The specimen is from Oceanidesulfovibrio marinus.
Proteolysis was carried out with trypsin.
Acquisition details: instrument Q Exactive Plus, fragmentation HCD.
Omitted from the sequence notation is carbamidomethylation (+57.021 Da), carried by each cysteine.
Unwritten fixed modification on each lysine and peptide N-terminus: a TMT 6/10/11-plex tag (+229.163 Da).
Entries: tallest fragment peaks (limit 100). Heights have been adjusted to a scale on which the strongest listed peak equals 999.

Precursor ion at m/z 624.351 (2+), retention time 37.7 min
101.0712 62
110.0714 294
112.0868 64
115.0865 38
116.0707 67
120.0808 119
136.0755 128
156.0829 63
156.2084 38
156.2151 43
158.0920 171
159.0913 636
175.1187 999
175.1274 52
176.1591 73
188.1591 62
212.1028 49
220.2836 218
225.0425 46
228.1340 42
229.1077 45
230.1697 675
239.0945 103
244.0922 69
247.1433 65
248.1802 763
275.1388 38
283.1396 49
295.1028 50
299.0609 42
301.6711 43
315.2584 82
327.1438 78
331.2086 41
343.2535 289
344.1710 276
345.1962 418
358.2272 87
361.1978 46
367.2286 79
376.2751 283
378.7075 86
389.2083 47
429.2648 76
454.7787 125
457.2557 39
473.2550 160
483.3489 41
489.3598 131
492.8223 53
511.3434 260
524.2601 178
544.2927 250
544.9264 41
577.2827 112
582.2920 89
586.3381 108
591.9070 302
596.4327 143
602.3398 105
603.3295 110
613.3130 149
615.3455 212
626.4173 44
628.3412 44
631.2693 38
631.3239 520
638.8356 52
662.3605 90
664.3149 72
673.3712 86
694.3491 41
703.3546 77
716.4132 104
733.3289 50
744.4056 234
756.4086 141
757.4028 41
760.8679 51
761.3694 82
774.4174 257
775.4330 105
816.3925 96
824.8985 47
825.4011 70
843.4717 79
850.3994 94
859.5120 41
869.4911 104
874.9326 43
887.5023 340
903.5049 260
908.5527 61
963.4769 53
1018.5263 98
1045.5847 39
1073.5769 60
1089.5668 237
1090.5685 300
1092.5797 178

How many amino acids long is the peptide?
Its length is 8 residues.

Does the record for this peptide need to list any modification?
No, none.

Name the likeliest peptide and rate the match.
* DQLSTLWR, secure

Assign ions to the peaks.
175.1187 [y(1)] | 361.1978 [y(2)] | 662.3605 [y(5)] | 903.5049 [y(7)] | 345.1962 [b(1)] | 473.2550 [b(2)] | 586.3381 [b(3)] | 673.3712 [b(4)] | 774.4174 [b(5)] | 887.5023 [b(6)] | 1073.5769 [b(7)] | 158.0920 [y(1)-NH3] | 344.1710 [y(2)-NH3] | 457.2557 [y(3)-NH3] | 756.4086 [b(5)-H2O] | 869.4911 [b(6)-H2O] | 859.5120 [a(6)] | 1045.5847 [a(7)] | 615.3455 [precursor-H2O^2] | 101.0712 [imm Q] | 112.0868 [imm R-NH3] | 159.0913 [imm W] | 230.1697 [intact tag]

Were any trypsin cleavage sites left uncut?
There are none.

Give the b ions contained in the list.
b1, b2, b3, b4, b5, b6 and b7.

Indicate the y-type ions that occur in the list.
y1, y2, y5 and y7.